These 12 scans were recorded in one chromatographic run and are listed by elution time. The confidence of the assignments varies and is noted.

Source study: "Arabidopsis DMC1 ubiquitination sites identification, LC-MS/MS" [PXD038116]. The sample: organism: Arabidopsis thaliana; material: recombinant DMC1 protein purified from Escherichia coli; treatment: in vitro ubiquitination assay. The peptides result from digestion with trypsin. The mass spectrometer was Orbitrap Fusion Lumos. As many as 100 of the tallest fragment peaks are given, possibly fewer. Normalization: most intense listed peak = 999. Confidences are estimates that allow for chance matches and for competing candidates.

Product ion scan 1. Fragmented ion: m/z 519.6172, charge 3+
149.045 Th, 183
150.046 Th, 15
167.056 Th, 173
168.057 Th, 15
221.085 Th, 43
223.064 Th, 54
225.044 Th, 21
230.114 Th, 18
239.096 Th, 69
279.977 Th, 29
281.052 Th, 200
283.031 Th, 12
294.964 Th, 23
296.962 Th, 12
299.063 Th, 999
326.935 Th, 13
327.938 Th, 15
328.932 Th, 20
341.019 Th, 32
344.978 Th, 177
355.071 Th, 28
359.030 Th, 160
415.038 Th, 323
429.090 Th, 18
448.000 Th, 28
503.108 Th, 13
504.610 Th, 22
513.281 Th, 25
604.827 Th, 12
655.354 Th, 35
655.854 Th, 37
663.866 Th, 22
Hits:
  TQTAERPATTRPAR at M+1: 0.40
Neutral mass: 1555.830 Da (M+1 peak)
Labelled peaks: y(12)++ 663.866, b(2) 230.114, b(12)++ 655.854, y(11)-NH3++ 604.827, y(12)-NH3++ 655.354, prec-H2O+++ 513.281

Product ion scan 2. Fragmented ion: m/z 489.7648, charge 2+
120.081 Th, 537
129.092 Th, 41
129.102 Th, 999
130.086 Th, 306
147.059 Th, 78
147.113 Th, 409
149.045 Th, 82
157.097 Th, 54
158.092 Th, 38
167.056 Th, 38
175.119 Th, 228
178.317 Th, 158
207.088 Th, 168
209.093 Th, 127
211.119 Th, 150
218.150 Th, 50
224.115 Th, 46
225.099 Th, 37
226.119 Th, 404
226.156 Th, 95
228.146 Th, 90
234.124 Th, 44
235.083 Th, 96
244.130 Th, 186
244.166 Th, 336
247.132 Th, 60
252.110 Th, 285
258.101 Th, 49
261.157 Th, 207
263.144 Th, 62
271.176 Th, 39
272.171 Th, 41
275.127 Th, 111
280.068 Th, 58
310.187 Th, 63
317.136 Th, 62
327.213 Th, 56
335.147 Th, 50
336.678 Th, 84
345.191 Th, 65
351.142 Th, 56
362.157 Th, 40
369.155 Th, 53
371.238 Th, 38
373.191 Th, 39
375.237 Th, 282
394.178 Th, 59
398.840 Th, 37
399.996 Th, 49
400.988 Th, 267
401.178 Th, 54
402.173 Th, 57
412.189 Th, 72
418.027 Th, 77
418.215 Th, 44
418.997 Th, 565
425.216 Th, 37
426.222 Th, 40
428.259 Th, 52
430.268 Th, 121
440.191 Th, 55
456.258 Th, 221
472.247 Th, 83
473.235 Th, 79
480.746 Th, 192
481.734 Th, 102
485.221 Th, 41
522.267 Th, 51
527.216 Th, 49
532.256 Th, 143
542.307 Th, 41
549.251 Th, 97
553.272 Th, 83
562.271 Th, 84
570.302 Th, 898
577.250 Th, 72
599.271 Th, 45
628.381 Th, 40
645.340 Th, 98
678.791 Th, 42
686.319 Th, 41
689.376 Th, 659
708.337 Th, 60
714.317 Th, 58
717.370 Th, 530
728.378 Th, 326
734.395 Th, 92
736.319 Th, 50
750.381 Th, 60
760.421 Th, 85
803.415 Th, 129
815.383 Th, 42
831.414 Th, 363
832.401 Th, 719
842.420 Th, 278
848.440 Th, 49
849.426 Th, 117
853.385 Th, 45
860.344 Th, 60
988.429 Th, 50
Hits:
  ARVENFNK at M+1: 0.99
Matched intensity: 43%
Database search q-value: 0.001
Neutral mass: 977.515 Da (M+1 peak)
Order taken from the database: A1-R2
Labelled peaks: y(1) 147.113, y(2) 261.157, y(4) 522.267, y(6) 750.381, b(2) 228.146, b(3) 327.213, b(4) 456.258, b(5) 570.302, b(6) 717.370, b(7) 831.414, y(1)-H2O 129.102, y(1)-NH3 130.086, y(2)-NH3 244.130, b(2)-NH3 211.119, b(3)-NH3 310.187, b(5)-NH3 553.272, a(5) 542.307, a(6) 689.376, a(7) 803.415, prec-NH3++ 480.746, F immonium 120.081

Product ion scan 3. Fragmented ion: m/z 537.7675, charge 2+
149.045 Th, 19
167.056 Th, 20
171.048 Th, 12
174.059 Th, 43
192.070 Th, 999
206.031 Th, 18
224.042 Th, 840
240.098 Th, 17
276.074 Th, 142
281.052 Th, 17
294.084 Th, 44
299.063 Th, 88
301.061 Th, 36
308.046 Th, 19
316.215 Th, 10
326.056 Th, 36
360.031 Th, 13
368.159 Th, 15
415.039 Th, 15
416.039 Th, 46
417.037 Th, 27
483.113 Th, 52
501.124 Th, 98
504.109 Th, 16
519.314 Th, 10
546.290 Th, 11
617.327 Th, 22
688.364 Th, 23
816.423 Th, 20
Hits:
  EQQAAEELR at M+1: 0.90
Matched intensity: 4%
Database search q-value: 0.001
Neutral mass: 1073.520 Da (M+1 peak)
Order taken from the database: E1-Q2, E6-R9
Labelled peaks: y(4) 546.290, y(5) 617.327, y(6) 688.364, y(7) 816.423, b(2)-H2O 240.098, b(3)-H2O 368.159

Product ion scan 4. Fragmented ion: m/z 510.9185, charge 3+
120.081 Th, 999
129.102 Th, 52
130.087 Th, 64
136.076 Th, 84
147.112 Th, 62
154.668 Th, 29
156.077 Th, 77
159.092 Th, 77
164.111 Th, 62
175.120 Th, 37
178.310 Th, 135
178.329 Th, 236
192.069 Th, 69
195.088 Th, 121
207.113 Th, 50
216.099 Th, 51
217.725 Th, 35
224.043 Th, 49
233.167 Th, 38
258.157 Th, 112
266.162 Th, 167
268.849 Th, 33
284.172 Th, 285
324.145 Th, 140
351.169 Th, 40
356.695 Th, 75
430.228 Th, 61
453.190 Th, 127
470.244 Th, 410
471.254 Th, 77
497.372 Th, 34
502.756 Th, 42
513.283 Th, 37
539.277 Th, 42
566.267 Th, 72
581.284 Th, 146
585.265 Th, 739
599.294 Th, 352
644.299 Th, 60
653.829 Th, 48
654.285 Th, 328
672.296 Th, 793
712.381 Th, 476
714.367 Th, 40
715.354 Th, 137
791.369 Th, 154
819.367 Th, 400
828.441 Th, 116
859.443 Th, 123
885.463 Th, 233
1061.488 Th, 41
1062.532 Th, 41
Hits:
  RTPDDSFLEWHK: 0.99
Precursor error: +4.8 ppm
Matched intensity: 70%
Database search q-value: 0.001
Neutral mass: 1529.734 Da
Order taken from the database: R1-T2, P3-D5
Labelled peaks: y(1) 147.112, y(2) 284.172, y(4) 599.294, y(5) 712.381, y(5)++ 356.695, y(6) 859.443, y(6)++ 430.228, b(2) 258.157, b(5) 585.265, b(6) 672.296, b(7) 819.367, b(9) 1061.488, y(1)-H2O 129.102, y(1)-NH3 130.087, y(2)-H2O 266.162, y(4)-H2O 581.284, b(6)-H2O 654.285, a(6) 644.299, a(7) 791.369, internal-WH 324.145, internal-EWH 453.190, F immonium 120.081, W immonium 159.092

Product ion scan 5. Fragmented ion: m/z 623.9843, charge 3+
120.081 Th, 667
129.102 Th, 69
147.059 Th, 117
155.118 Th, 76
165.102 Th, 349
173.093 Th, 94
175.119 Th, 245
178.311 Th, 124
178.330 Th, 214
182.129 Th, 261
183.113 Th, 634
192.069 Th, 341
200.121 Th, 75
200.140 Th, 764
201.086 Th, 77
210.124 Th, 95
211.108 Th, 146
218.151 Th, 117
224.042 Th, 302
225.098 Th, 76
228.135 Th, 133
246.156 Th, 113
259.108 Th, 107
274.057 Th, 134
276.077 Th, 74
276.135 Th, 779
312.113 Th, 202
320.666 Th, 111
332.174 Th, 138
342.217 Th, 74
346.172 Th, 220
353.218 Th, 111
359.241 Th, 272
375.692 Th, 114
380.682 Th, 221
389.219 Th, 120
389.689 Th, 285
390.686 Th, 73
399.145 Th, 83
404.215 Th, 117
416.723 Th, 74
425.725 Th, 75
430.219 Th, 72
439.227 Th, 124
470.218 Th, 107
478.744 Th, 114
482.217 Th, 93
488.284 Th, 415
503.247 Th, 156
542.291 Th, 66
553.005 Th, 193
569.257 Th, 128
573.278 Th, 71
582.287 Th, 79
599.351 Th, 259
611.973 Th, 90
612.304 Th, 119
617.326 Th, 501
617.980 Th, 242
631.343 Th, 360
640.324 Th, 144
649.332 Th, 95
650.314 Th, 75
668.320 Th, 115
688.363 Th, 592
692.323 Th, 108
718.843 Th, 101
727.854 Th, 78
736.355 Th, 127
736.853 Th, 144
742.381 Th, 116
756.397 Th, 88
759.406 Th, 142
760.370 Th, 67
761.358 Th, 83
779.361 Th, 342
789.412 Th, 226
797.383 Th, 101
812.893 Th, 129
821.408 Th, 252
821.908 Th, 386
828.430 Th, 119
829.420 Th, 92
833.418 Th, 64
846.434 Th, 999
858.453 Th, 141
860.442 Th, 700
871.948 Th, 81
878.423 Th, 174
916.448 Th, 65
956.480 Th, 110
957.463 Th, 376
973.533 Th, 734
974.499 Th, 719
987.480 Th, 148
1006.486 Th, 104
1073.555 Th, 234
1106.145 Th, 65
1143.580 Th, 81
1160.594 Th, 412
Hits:
  QVGLC(pam)HSVQGTAEELAR at M+1: 0.99
Matched intensity: 50%
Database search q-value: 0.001
Neutral mass: 1868.931 Da (M+1 peak)
Order taken from the database: Q1-V2, G3-L4
Labelled peaks: y(1) 175.119, y(2) 246.156, y(3) 359.241, y(4) 488.284, y(5) 617.326, y(6) 688.363, y(7) 789.412, y(8) 846.434, y(9) 974.499, y(10) 1073.555, y(11) 1160.594, y(12)++ 649.332, y(13)++ 736.355, y(15)++ 821.408, b(2) 228.135, y(3)-NH3 342.217, y(8)-H2O 828.430, y(9)-H2O 956.480, y(9)-NH3 957.463, y(9)-H2O++ 478.744, y(12)-H2O++ 640.324, y(15)-NH3++ 812.893, b(2)-H2O 210.124, b(2)-NH3 211.108, b(6)-NH3 692.323, b(6)-H2O++ 346.172, b(7)-NH3 779.361, b(7)-H2O++ 389.689, b(8)-NH3 878.423, b(8)-H2O++ 439.227, b(9)-NH3 1006.486, b(9)-H2O++ 503.247, b(11)-H2O++ 582.287, a(2) 200.140, prec-NH3+++ 617.980, internal-TA 173.093, internal-AE 201.086, internal-HS 225.098, internal-C(pam)H 312.113, internal-C(pam)HS 399.145, internal-GLC(pam)H 482.217, y(13)++ isotope 736.853, y(15)++ isotope 821.908

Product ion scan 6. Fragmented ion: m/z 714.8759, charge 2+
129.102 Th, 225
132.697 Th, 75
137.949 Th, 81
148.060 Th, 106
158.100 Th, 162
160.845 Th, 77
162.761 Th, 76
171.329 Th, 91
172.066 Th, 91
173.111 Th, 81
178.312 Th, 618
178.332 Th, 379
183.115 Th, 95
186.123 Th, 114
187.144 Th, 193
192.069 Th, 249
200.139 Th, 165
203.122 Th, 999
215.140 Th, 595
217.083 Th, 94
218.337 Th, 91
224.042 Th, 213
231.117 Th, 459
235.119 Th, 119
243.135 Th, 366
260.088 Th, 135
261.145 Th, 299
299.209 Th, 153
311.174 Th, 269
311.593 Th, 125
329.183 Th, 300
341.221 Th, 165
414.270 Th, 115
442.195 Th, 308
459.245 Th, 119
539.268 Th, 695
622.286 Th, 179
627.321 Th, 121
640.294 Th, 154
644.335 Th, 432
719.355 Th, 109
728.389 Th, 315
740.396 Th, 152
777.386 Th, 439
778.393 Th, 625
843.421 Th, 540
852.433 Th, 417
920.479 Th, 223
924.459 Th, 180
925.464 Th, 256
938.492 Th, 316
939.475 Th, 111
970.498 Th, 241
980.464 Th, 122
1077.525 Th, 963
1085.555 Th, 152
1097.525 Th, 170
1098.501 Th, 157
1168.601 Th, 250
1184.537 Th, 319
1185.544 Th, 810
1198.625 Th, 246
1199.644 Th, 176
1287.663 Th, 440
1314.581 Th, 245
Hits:
  MVLGKPQTDPTLE: 0.70
Neutral mass: 1427.737 Da
Labelled peaks: y(1) 148.060, y(2) 261.145, y(4) 459.245, y(10) 1085.555, y(11) 1198.625, b(2) 231.117, b(9) 970.498, b(11) 1168.601, y(2)-H2O 243.135, a(2) 203.122

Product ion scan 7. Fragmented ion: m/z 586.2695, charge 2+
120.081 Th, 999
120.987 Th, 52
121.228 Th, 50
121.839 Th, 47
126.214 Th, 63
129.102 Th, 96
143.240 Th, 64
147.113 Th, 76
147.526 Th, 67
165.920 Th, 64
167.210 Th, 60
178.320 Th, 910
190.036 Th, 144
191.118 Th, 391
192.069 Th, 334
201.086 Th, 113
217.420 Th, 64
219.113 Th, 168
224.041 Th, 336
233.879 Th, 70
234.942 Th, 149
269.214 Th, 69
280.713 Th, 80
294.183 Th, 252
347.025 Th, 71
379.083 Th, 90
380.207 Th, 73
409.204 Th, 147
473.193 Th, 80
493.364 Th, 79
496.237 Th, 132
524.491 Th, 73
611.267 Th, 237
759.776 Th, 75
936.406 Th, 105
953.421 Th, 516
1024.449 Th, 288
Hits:
  FADNLDSDFK: 0.99
Precursor error: +4.4 ppm
Matched intensity: 51%
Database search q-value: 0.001
Neutral mass: 1170.524 Da
Order taken from the database: D3-L5
Labelled peaks: y(1) 147.113, y(2) 294.183, y(3) 409.204, y(4) 496.237, y(5) 611.267, y(8) 953.421, y(9) 1024.449, b(2) 219.113, y(1)-H2O 129.102, y(8)-NH3 936.406, a(2) 191.118, F immonium 120.081

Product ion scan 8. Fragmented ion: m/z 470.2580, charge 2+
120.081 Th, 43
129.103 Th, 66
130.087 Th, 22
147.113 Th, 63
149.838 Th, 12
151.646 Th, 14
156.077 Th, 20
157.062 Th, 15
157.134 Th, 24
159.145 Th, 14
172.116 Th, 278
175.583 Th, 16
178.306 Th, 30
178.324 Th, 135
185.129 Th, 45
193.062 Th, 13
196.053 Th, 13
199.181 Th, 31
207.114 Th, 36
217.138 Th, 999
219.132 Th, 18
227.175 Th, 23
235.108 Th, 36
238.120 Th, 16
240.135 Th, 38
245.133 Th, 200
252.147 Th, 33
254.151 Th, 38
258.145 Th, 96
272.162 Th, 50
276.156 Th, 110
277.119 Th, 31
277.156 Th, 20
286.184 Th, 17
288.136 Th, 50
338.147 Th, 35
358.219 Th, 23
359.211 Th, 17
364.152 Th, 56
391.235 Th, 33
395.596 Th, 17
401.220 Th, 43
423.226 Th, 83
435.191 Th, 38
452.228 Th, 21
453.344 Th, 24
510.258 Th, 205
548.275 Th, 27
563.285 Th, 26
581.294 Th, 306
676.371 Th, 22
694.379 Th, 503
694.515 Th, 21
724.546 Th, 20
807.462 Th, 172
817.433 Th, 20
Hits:
  MLLASFEK at M+1: 0.99
Matched intensity: 76%
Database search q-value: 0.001
Neutral mass: 938.501 Da (M+1 peak)
Order taken from the database: none
Labelled peaks: y(1) 147.113, y(2) 276.156, y(3) 423.226, y(4) 510.258, y(5) 581.294, y(6) 694.379, y(7) 807.462, b(2) 245.133, b(3) 358.219, y(1)-H2O 129.103, y(1)-NH3 130.087, y(2)-H2O 258.145, y(5)-H2O 563.285, y(6)-H2O 676.371, a(2) 217.138, internal-LA-CO 157.134, internal-LA 185.129, internal-LL-CO 199.181, internal-SF-CO 207.114, internal-LL 227.175, internal-SF 235.108, internal-LAS-H2O 254.151, internal-LAS 272.162, internal-FE 277.119, internal-SFE 364.152, internal-ASFE 435.191, F immonium 120.081

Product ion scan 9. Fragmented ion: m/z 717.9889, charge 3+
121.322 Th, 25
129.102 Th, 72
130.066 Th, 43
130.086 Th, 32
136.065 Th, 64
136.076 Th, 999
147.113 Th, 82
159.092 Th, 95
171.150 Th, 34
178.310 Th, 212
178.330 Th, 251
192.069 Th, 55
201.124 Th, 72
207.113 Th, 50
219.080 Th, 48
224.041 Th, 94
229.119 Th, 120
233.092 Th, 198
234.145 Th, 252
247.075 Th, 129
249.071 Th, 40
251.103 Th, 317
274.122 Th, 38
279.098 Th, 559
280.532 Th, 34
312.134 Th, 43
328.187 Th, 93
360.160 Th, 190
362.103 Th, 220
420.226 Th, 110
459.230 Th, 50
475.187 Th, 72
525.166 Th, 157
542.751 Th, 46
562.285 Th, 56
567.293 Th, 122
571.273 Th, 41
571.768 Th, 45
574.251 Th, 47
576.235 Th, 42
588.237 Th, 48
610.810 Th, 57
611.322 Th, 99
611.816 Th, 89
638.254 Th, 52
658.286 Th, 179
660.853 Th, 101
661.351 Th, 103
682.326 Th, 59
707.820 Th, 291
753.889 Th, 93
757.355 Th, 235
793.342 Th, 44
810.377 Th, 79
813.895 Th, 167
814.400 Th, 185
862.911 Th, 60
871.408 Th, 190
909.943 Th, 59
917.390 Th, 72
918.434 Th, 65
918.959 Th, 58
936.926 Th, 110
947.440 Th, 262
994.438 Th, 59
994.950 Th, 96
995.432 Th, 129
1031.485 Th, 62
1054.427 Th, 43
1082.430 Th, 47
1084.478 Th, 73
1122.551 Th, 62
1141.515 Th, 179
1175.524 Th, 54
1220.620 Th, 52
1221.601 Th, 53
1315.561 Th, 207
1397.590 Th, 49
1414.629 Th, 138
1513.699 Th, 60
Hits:
  YDMDLVVC(pam)GHHQDFWSK at M+1: 0.99
Matched intensity: 68%
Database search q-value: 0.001
Neutral mass: 2150.945 Da (M+1 peak)
Order taken from the database: none
Labelled peaks: y(1) 147.113, y(2) 234.145, y(3) 420.226, y(4) 567.293, y(5) 682.326, y(6) 810.377, y(7) 947.440, y(8)++ 542.751, y(9) 1141.515, y(10) 1315.561, y(10)++ 658.286, y(11) 1414.629, y(11)++ 707.820, y(12) 1513.699, y(12)++ 757.355, y(13)++ 813.895, y(14)++ 871.408, y(15)++ 936.926, y(16)++ 994.438, b(2) 279.098, b(4) 525.166, b(5) 638.254, y(1)-H2O 129.102, y(1)-NH3 130.086, y(6)-NH3 793.342, y(11)-NH3 1397.590, a(2) 251.103, internal-DL-CO 201.124, internal-DM-CO 219.080, internal-DL 229.119, internal-DM 247.075, internal-VC(pam) 274.122, internal-DLV 328.187, internal-MDL 360.160, internal-DMD 362.103, internal-MDLV 459.230, internal-DMDL 475.187, Y immonium 136.076, W immonium 159.092, y(13)++ isotope 814.400

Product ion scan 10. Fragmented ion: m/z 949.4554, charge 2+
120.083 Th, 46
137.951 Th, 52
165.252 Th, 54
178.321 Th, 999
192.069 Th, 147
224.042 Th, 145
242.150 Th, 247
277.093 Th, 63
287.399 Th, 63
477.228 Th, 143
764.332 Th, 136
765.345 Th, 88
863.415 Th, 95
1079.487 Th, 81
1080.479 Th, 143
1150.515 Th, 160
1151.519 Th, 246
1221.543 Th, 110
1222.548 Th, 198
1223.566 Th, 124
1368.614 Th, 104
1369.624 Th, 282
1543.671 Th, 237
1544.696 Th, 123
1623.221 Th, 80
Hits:
  AAVLC(pam)FAAESVATDC(pam)QR at M+1: 0.99
Matched intensity: 44%
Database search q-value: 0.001
Neutral mass: 1896.896 Da (M+1 peak)
Order taken from the database: A1-V3, L4-C5, E9-S10, A12-D14, C15-R17
Labelled peaks: y(3) 477.228, y(6) 764.332, y(7) 863.415, y(9) 1079.487, y(10) 1150.515, y(11) 1221.543, y(12) 1368.614, b(3) 242.150, F immonium 120.083, y(10) isotope 1151.519, y(11) isotope 1222.548, y(12) isotope 1369.624

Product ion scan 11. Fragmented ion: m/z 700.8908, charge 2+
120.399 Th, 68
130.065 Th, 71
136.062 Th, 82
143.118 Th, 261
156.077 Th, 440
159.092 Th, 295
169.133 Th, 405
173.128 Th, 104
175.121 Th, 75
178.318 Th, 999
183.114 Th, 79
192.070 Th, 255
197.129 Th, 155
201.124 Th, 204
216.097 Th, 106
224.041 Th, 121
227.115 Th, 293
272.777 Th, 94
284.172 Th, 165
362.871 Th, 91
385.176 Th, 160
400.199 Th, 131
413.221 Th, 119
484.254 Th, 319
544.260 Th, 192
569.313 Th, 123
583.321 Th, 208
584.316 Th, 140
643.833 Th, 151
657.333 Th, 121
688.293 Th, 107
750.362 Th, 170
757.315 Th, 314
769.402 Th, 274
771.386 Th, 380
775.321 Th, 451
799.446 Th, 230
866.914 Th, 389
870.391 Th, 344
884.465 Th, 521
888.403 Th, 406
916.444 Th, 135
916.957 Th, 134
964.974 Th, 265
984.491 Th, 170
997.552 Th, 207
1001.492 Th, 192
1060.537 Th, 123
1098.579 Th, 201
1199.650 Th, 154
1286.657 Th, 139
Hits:
  ISTTLLNLMEHK at M+1: 0.99
Matched intensity: 24%
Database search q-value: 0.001
Neutral mass: 1399.767 Da (M+1 peak)
Order taken from the database: H11-K12
Labelled peaks: y(2) 284.172, y(3) 413.221, y(4) 544.260, y(5) 657.333, y(6) 771.386, y(7) 884.465, y(8) 997.552, y(9) 1098.579, y(10) 1199.650, y(11) 1286.657, y(11)++ 643.833, b(2) 201.124, b(2)-H2O 183.114, a(2) 173.128

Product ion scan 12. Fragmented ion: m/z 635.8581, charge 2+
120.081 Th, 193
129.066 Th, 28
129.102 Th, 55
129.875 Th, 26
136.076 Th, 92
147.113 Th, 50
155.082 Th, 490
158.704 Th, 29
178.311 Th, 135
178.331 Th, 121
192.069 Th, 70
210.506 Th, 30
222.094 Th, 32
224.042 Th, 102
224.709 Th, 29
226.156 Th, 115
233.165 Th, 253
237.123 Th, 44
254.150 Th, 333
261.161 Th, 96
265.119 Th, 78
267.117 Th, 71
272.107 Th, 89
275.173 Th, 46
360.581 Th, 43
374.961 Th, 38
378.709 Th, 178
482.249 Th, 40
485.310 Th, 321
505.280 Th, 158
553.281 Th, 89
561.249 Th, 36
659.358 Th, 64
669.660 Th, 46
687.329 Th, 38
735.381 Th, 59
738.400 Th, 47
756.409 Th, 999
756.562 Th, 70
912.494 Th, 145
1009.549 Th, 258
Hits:
  LFPGVPC(pam)PLAGK at M+1: 0.99
Matched intensity: 73%
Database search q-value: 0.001
Neutral mass: 1269.702 Da (M+1 peak)
Order taken from the database: L1-F2, G4-V5, P8-L9, A10-G11
Labelled peaks: y(1) 147.113, y(3) 275.173, y(5) 485.310, y(6) 659.358, y(7) 756.409, y(7)++ 378.709, y(9) 912.494, y(10) 1009.549, y(10)++ 505.280, b(2) 261.161, y(1)-H2O 129.102, a(2) 233.165, internal-AG 129.066, internal-PG 155.082, internal-PGV 254.150, internal-PC(pam) 272.107, internal-PC(pam)PLA 553.281, F immonium 120.081